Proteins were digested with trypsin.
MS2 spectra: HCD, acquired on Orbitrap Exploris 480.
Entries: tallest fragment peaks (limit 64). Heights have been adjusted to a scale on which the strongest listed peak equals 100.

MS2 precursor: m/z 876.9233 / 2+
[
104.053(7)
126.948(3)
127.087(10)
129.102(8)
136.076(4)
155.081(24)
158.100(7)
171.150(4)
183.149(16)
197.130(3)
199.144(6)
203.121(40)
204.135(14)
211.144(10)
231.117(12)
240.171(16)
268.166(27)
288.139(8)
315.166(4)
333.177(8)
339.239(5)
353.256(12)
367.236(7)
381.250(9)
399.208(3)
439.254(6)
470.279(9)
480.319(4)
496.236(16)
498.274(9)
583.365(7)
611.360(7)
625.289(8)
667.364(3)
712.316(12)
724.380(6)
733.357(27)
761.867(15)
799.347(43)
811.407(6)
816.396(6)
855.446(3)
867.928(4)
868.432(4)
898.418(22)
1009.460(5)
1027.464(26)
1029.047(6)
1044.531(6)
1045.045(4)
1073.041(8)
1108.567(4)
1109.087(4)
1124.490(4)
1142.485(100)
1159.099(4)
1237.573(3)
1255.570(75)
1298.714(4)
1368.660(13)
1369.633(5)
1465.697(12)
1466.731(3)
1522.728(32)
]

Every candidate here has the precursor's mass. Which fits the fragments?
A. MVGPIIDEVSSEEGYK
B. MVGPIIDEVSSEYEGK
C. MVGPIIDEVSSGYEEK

The answer is MVGPIIDEVSSEYEGK, option B. Matching b and y ions: 18 for A, 20 for B and 17 for C.

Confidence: 0.99
Matched peaks: 204.135 [y2], 333.177 [y3], 496.236 [y4], 625.289 [y5], 712.316 [y6], 799.347 [y7], 898.418 [y8], 1027.464 [y9], 1142.485 [y10], 1255.570 [y11], 1368.660 [y12], 1465.697 [y13], 733.357 [y13^2], 1522.728 [y14], 761.867 [y14^2], 811.407 [y15^2], 231.117 [b2], 288.139 [b3], 498.274 [b5], 611.360 [b6], 129.102 [y1-H2O], 315.166 [y3-H2O], 1237.573 [y11-H2O], 203.121 [a2], 470.279 [a5], 583.365 [a6], 127.087 [internal-GP-CO], 155.081 [internal-GP], 183.149 [internal-PI-CO], 211.144 [internal-PI], 268.166 [internal-GPI], 367.236 [internal-VGPI], 381.250 [internal-GPII], 439.254 [internal-PIID], 667.364 [internal-PIIDEV], 104.053 [Imm-M], 136.076 [Imm-Y]